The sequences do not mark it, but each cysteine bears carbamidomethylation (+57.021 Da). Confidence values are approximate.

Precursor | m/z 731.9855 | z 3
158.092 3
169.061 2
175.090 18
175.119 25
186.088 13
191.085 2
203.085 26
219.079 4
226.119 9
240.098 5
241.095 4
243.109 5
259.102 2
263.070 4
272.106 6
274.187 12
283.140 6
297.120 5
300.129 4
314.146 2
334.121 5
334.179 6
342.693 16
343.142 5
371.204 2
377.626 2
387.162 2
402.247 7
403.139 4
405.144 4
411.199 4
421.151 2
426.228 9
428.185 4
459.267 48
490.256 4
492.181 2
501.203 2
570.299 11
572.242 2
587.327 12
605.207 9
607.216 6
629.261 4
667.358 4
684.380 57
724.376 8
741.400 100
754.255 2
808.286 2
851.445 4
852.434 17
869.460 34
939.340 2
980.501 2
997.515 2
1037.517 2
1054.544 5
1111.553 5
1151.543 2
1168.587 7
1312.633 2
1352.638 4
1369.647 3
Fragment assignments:
175.119 → y1
274.187 → y2
402.247 → y3
459.267 → y4
587.327 → y5
684.380 → y6
342.693 → y6(2+)
741.400 → y7
371.204 → y7(2+)
869.460 → y8
997.515 → y9
1054.544 → y10
1111.553 → y11
1168.587 → y12
1312.633 → y14
1369.647 → y15
203.085 → b2
334.121 → b3
421.151 → b4
607.216 → b6
754.255 → b7
939.340 → b10
158.092 → y1-NH3
570.299 → y5-NH3
667.358 → y6-NH3
334.179 → y6-NH3(2+)
724.376 → y7-NH3
852.434 → y8-NH3
980.501 → y9-NH3
1037.517 → y10-NH3
1151.543 → y12-NH3
1352.638 → y15-NH3
175.090 → a2
186.088 → int(GQ)
191.085 → int(MS-CO)
219.079 → int(MS)
226.119 → int(PQ)
243.109 → int(GGQ)
259.102 → int(GGSG)
263.070 → int(DM[+15.9949])
283.140 → int(QGP)
300.129 → int(GGGQ)
314.146 → int(GQQ)
405.144 → int(MSAD)
411.199 → int(QQGP)
Best candidate: MAMSADM[+15.9949]AGGSGGGQQGPQGQVR
How sure: 98%
Theoretical neutral mass: 2192.9361 Da
Share of listed intensity explained: 87%
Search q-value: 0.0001
Organism: Dreissena polymorpha
Order not shown by the fragments: M1-A2, A5-D6

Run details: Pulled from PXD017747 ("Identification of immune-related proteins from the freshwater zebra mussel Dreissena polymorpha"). The sample originates from Dreissena polymorpha. Protease for the digest: trypsin. Which instrument? Q Exactive HF.